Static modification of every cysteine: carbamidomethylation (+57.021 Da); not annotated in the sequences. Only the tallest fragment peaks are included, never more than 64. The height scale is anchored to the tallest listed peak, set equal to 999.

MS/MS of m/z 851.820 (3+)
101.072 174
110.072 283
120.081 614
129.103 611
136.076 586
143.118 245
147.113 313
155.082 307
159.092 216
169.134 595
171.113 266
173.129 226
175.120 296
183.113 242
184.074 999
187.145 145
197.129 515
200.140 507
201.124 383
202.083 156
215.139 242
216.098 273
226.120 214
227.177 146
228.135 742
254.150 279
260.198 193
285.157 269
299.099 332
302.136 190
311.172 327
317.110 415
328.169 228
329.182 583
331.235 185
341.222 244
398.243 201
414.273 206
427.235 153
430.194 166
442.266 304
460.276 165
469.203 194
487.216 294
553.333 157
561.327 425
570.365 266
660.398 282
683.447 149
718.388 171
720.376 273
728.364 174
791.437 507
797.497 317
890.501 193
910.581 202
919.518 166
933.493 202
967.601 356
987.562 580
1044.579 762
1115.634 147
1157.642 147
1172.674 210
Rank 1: KLTNIINIGIGGSDLGPVMVTEALK (almost certain)
Modified residues: none | Elemental formula: C113H197N29O35S | Bonds covered: 16 of 24 | Source protein: Glucose-6-phosphate isomerase (pgi-1, Q7S986) | Protein positions: 160-184 | Order not shown by the fragments: K1-I5, I10-D14
Peaks accounted for: 147.113 y1+ | 260.198 y2+ | 331.235 y3+ | 460.276 y4+ | 561.327 y5+ | 660.398 y6+ | 791.437 y7+ | 890.501 y8+ | 987.562 y9+ | 1044.579 y10+ | 1157.642 y11+ | 570.365 b5+ | 683.447 b6+ | 797.497 b7+ | 910.581 b8+ | 967.601 b9+ | 129.103 y1-H2O+ | 442.266 y4-H2O+ | 553.333 b5-NH3+ | 184.074 int GGS-H2O | 202.083 int GGS | 228.135 int GIG | 254.150 int GPV | 285.157 int NIG | 302.136 int TEA | 311.172 int LTN-H2O | 317.110 int GGSD | 328.169 int PVM | 329.182 int LTN | 341.222 int NII | 398.243 int INIG

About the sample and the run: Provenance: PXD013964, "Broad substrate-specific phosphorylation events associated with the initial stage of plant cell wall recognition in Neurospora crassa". Material from Neurospora crassa was analysed. Recorded for this sample: strain: FGSC 2489; genotype: wild type; medium: Vogel's salts, pre-grown on 2% sucrose; treatment: cellobiose; dose: 0.5%; time: 2 minute. Proteins were digested with trypsin. The data come from Q Exactive.